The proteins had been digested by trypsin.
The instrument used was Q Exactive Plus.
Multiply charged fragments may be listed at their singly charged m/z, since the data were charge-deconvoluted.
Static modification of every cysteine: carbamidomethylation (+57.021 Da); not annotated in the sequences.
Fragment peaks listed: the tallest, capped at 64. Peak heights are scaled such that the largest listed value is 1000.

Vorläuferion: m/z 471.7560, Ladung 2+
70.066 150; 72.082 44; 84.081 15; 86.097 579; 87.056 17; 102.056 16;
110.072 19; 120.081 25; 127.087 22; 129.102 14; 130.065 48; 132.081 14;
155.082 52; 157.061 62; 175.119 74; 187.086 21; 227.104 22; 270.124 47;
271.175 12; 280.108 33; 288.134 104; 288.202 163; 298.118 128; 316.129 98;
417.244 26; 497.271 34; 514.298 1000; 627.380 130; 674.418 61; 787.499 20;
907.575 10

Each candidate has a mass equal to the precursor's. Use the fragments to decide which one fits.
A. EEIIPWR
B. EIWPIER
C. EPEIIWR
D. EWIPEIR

D fits best.

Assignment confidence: near certain
Fragment annotation: Imm-P 70.066, Imm-L/I 86.097, a1 102.056, y1 175.119, internal PE 227.104, y2-NH3 271.175, a2 288.134, y2 288.202, b2-H2O 298.118, b2 316.129, y3 417.244, y4-NH3 497.271, y4 514.298, y5 627.380